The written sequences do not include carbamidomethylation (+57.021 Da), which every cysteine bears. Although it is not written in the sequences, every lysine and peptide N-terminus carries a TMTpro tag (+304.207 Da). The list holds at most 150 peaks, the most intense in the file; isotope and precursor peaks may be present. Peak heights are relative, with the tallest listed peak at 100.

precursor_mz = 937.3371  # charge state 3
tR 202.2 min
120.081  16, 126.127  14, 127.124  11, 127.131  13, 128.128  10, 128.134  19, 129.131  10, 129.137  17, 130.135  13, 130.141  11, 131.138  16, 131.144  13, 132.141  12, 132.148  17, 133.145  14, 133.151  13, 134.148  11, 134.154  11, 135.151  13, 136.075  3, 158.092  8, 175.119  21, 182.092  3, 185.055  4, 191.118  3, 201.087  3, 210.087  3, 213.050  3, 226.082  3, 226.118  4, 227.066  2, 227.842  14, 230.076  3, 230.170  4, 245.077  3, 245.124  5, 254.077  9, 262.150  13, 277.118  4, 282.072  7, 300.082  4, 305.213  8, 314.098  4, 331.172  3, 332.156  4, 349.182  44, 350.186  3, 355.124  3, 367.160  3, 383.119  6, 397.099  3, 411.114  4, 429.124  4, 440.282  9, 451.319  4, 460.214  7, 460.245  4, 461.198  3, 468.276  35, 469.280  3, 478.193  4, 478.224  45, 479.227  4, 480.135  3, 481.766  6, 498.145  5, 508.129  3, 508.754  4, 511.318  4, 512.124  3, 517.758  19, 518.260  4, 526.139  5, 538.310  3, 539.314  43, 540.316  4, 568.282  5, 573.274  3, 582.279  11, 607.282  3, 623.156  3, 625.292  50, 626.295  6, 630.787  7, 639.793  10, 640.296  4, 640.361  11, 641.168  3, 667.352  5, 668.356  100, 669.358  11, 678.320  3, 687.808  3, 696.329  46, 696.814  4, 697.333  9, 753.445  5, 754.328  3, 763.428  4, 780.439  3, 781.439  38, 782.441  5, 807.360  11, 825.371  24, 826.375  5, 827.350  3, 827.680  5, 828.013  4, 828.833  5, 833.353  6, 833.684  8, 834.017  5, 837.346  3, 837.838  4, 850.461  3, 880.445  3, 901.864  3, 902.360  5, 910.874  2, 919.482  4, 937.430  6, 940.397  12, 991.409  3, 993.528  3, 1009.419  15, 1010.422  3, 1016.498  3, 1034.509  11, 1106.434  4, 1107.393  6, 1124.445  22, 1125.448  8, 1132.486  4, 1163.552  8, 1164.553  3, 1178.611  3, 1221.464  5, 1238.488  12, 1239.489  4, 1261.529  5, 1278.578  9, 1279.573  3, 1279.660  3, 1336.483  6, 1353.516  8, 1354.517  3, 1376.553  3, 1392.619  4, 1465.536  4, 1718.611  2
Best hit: YAEIS[+79.9663]S[+79.9663]DEDNDS[+79.9663]DEAFESSR - 0.98
Modifications: phosphorylation on S5, phosphorylation on S6 and phosphorylation on S12 | Molecular formula: C99[13C]7H160N25[15N]2O56P3 | Calculated monoisotopic mass: 2808.9891 Da | Precursor mass error: +0.1 ppm | Share of listed intensity explained: 73% | Bond coverage: 13 of 19 | Organism: Homo sapiens | Precursor neutral mass: 2808.989 Da
Peak annotations:
175.119,y1
262.150,y2
349.182,y3
478.224,y4
625.292,y5
696.329,y6
825.371,y7
940.397,y8
1107.393,y9
468.276,b1
539.314,b2
668.356,b3
781.439,b4
158.092,y1-17
245.124,y2-17
331.172,y3-18
332.156,y3-17
460.214,y4-18
461.198,y4-17
607.282,y5-18
678.320,y6-18
807.360,y7-18
1009.419,y9-98
1124.445,y10-98
1238.488,y11-98
1353.516,y12-98
763.428,b4-18
850.461,b5-98
1132.486,b7-98
1261.529,b8-98
1376.553,b9-98
440.282,a1
511.318,a2
640.361,a3
753.445,a4
201.087,internal AE
227.066,internal DE-18
230.076,internal DN
245.077,internal DE
277.118,internal FE
120.081,F immonium
136.075,Y immonium
305.213,tag ion
126.127,reporter ion
127.124,reporter ion
127.131,reporter ion
128.128,reporter ion
128.134,reporter ion
129.131,reporter ion
129.137,reporter ion
130.135,reporter ion
130.141,reporter ion
131.138,reporter ion
131.144,reporter ion
132.141,reporter ion
132.148,reporter ion
133.145,reporter ion
133.151,reporter ion
134.148,reporter ion
134.154,reporter ion
135.151,reporter ion
350.186,y3+i
469.280,b1+i
479.227,y4+i
540.316,b2+i
626.295,y5+i
669.358,b3+i
697.333,y6+i
782.441,b4+i
826.375,y7+i
1010.422,y9-98+i
1125.448,y10-98+i
1239.489,y11-98+i
1354.517,y12-98+i

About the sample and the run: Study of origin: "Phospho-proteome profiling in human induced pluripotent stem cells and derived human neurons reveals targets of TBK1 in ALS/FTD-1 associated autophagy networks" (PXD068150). The sample material stems from Homo sapiens. Sample details: method: TMTpro 18-plex, Orbitrap HCD MS2. The protease used was trypsin. The experiment used HCD for fragmentation.